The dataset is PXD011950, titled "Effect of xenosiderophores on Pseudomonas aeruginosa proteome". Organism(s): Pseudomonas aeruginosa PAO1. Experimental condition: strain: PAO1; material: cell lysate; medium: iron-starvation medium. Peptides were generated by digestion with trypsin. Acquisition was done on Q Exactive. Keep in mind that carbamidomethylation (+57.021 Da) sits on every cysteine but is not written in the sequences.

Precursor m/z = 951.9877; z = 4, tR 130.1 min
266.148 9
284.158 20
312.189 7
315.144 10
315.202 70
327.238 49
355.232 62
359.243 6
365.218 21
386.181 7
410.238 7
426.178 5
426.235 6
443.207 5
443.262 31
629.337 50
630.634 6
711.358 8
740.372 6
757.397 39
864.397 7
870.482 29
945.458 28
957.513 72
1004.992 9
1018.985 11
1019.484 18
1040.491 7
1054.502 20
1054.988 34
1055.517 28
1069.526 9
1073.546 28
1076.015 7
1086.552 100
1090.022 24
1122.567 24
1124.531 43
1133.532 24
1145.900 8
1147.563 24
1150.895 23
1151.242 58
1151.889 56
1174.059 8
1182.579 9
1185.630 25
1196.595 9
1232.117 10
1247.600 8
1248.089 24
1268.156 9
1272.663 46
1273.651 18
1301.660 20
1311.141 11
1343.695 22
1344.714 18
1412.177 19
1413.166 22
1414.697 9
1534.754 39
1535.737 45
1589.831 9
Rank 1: AVALPVSVPSHCELMRPAAEQFAASVESLQWQAPK
Confidence in the match: very likely, 90%
Formula: C169H266N46O50S2 | Monoisotopic mass: 3803.9127 Da | Explained intensity: 53% | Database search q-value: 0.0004 | Protein match: Malonyl CoA-acyl carrier protein transacylase (fabD, G3XCZ6) | Residues: 192-226 | Organism: Pseudomonas aeruginosa | Neutral mass: 3803.922 Da | Stretches of unproven order: A1-L4, P5-V8, P9-A18, A19-Q21, F22-A23, A33-K35
Peak identities: 1086.552 y9; 957.513 y8; 315.202 y3; 355.232 b4; 629.337 y5; 327.238 a4; 1272.663 y11; 757.397 y6; 1534.754 y27 2+; 443.262 y4; 870.482 y7; 945.458 y17 2+; 1185.630 y10; 1122.567 b21 2+; 1150.895 y31 3+; 1343.695 y12; 284.158 internal PVS; 1301.660 b25-H2O 2+; 315.144 internal QW; 266.148 internal PVS-H2O; 1069.526 y9-NH3; 386.181 internal WQA; 740.372 y6-NH3; 426.235 y4-NH3